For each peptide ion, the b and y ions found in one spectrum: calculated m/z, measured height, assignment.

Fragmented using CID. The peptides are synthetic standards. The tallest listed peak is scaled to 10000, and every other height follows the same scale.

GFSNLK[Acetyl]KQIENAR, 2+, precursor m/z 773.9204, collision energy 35
858.479 (10000) = y7
730.384 (8398) = y6
671.875 (8101) = y11++
1028.585 (7100) = y8
602.326 (4900) = y5
489.242 (3301) = y4
360.199 (2200) = y3
689.362 (2200) = b6
1058.599 (2200) = b9
628.359 (1899) = y10++
945.515 (1801) = b8
1187.642 (1801) = b10
1141.669 (1500) = y9
519.256 (1400) = b5
745.410 (1300) = y12++
571.338 (1000) = y9++
514.796 (800) = y8++
817.457 (600) = b7
1372.722 (600) = b12
1255.712 (500) = y10
1342.744 (400) = y11
473.261 (300) = b8++
1301.685 (300) = b11
246.156 (200) = y2
409.232 (200) = b7++
429.743 (200) = y7++
651.346 (200) = b11++
686.865 (200) = b12++
292.129 (100) = b3
365.696 (100) = y6++
406.172 (100) = b4

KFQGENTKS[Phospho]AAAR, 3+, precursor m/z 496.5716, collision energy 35
680.306 (10000) = y12++
467.243 (2600) = b8++
388.230 (2100) = y4
449.711 (1899) = y8++
555.229 (1700) = y5
542.743 (1500) = y10++
805.384 (1300) = b7
621.779 (1000) = b11++
276.171 (900) = b2
317.193 (800) = y3
606.772 (800) = y11++
246.156 (700) = y2
590.293 (700) = b5
404.229 (600) = b3
586.261 (600) = b10++
175.119 (500) = y1
392.689 (500) = y7++
461.251 (500) = b4
704.336 (500) = b6
231.129 (400) = b4++
342.165 (400) = y6++
550.742 (300) = b9++
657.298 (300) = b12++
683.324 (300) = y6
403.196 (200) = b7++
514.232 (200) = y9++

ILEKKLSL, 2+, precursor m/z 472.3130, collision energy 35
415.771 (10000) = y7++
717.451 (9102) = y6
406.766 (4299) = b7++
359.229 (3101) = y6++
588.408 (3101) = y5
227.175 (2700) = b2
830.535 (1899) = y7
356.218 (1500) = b3
812.524 (1400) = b7
725.492 (1300) = b6
460.313 (1200) = y4
219.134 (1000) = y2
612.408 (600) = b5
242.660 (400) = b4++
363.250 (400) = b6++
332.218 (300) = y3
484.313 (200) = b4

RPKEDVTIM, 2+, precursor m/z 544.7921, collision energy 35
470.267 (10000) = b8++
725.394 (2500) = b6
254.161 (2100) = b2
826.442 (2100) = b7
263.142 (1500) = y2
626.326 (1400) = b5
413.725 (1000) = b7++
511.299 (1000) = b4
939.526 (1000) = b8
835.423 (900) = y7
463.258 (600) = y4
363.201 (500) = b6++
364.190 (500) = y3
382.256 (500) = b3
707.328 (300) = y6
932.476 (300) = y8
313.666 (200) = b5++
466.742 (100) = y8++
578.285 (100) = y5

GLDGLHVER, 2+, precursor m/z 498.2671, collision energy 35
540.289 (10000) = y4
413.214 (8101) = y7++
355.701 (6699) = y6++
825.421 (4399) = y7
403.230 (3401) = y3
710.394 (3000) = y6
593.304 (2100) = b6
304.162 (1801) = y2
692.373 (1500) = b7
821.415 (1400) = b8
270.648 (1300) = y4++
456.245 (1300) = b5
343.161 (1200) = b4
653.373 (1100) = y5
286.140 (900) = b3
175.119 (800) = y1
171.113 (700) = b2
469.756 (700) = y8++
411.211 (500) = b8++
327.190 (200) = y5++
346.690 (100) = b7++

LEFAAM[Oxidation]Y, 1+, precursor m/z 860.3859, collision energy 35
679.312 (10000) = b6
618.259 (7100) = y5
532.277 (3799) = b5
400.154 (2200) = y3
329.117 (1801) = y2
471.191 (1300) = y4
747.302 (900) = y6
390.202 (700) = b3
461.239 (700) = b4

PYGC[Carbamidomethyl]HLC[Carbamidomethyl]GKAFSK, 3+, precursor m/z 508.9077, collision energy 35
632.800 (10000) = y11++
714.332 (7300) = y12++
615.234 (2000) = b5
797.397 (1300) = y7
455.744 (1200) = y8++
637.367 (900) = y6
261.123 (700) = b2
364.663 (700) = b6++
399.202 (700) = y7++
524.274 (700) = y9++
646.289 (700) = b11++
308.121 (600) = b5++
444.678 (600) = b7++
689.805 (600) = b12++
452.250 (500) = y4
478.175 (500) = b4
234.145 (400) = y2
473.189 (400) = b8++
604.289 (400) = y10++
381.213 (300) = y3
537.236 (300) = b9++
572.755 (300) = b10++
728.318 (300) = b6
910.482 (300) = y8
318.145 (200) = b3
888.349 (200) = b7
580.345 (100) = y5

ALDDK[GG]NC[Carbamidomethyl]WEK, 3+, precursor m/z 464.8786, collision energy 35
604.754 (10000) = y8++
185.128 (700) = b2
547.240 (600) = y7++
661.296 (600) = y9++
489.727 (400) = y6++
368.658 (300) = y5++
622.265 (200) = y4
623.761 (200) = b9++
736.308 (200) = y5
147.113 (100) = y1
300.155 (100) = b3
415.182 (100) = b4

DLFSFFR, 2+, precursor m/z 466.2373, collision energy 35
703.356 (10000) = y5
556.288 (5200) = y4
229.118 (3701) = b2
376.187 (2100) = b3
352.182 (1300) = y5++
322.187 (700) = y2
175.119 (200) = y1
610.287 (100) = b5
757.356 (100) = b6

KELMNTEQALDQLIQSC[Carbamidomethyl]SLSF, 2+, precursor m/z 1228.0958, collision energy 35
1627.836 (10000) = b14
1158.582 (6899) = b10
1045.498 (5400) = b9
1514.752 (4900) = b13
1273.609 (4800) = b11
1755.895 (4299) = b15
828.356 (3501) = y7
1145.556 (3401) = b20++
974.461 (2600) = b8
1401.668 (2600) = b12
1182.582 (2400) = y10
941.440 (2300) = y8
700.297 (1700) = y6
846.403 (1600) = b7
1297.609 (1500) = y11
1054.524 (1400) = y9
1609.789 (1400) = y14
1410.693 (1200) = y12
1481.730 (1200) = y13
1842.927 (1200) = b16
1102.040 (1100) = b19++
1001.982 (800) = b17++
1738.832 (800) = y15
613.265 (700) = y5
717.360 (700) = b6
921.967 (600) = b16++
701.338 (500) = b12++
757.880 (500) = b13++
616.312 (400) = b5
502.269 (300) = b4
878.451 (300) = b15++
1839.879 (300) = y16
1953.922 (300) = y17
637.308 (200) = b11++
814.422 (200) = b14++
371.229 (100) = b3
453.234 (100) = y4